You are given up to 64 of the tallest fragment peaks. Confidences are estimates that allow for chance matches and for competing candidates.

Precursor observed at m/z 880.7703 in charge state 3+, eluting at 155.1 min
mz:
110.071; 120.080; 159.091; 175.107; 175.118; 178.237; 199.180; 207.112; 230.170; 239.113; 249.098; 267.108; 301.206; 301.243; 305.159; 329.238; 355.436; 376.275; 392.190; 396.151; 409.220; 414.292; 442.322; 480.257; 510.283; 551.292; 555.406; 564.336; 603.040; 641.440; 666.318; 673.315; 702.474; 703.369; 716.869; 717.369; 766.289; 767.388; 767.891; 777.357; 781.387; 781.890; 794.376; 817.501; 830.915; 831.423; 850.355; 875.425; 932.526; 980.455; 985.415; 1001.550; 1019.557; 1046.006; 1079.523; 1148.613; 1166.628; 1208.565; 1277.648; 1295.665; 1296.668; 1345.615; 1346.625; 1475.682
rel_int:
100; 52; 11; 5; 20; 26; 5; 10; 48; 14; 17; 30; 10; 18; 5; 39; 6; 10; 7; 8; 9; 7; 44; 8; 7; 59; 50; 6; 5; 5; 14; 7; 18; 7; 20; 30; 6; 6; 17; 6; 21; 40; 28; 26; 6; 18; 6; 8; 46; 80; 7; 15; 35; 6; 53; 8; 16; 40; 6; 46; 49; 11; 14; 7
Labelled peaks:
y1 +R: 175.118
y3 +SF: 409.220
y4 +A: 480.257
y5 +A: 551.292
y6 +D: 666.318
y7 +Q: 794.376
y8 +W: 980.455
y9 +V: 1079.523
y10 +E: 1208.565
y11 +H: 1345.615
y11(2+): 673.315
b1 +[TMT6plex]-V: 329.238
b2 +L: 442.322
b3 +I: 555.406
b4 +F: 702.474
b5 +D: 817.501
b6 +D: 932.526
b7 +S: 1019.557
b8 +F: 1166.628
b9 +E: 1295.665
b10(2+) +H: 716.869
b11(2+) +E: 781.387
b12(2+) +V: 830.915
y2-NH3: 305.159
y3-NH3: 392.190
y7-NH3: 777.357
b7-H2O: 1001.550
b8-H2O: 1148.613
b9-H2O: 1277.648
a1: 301.243
internal-EH-CO: 239.113
internal-EH-H2O: 249.098
internal-EH: 267.108
internal-EHE: 396.151
immonium H: 110.071
immonium F: 120.080
immonium W: 159.091
whole tag: 230.170
b10(2+) 13C: 717.369
b9 13C: 1296.668
y11 13C: 1346.625
Ranked matches:
* [TMT6plex]-VLIFDDSFEHEVWQDAASFR: 0.99
Modified residues: a TMT 6/10/11-plex tag on the N-terminus
Molecular formula: C119[13C]4H175N28[15N]O36
Monoisotopic mass: 2639.2859 Da
Error: +1.2 ppm
Bond coverage: 18 of 19
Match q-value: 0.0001
Protein match: Aspartate beta-hydroxylase (ASPH, A0ABI7WJA8)
Position in protein: 736-755

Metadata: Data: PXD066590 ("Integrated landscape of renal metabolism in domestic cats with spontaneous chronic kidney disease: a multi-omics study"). Material from Felis catus was analysed. Sample conditions: material: kidney cortex. Protein digestion was performed with trypsin. The mass spectrometer was Orbitrap Fusion Lumos.